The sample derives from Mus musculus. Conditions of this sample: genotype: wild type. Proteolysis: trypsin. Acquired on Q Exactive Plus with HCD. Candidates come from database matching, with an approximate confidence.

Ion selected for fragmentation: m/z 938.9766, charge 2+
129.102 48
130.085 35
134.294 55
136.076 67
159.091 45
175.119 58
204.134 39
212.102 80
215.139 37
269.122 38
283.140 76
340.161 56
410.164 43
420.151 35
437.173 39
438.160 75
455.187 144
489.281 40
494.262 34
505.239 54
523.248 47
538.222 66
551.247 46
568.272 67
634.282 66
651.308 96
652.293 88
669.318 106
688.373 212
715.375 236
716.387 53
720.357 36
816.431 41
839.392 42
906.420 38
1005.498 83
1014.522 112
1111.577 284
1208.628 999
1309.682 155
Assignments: -
Leading candidate: no confident match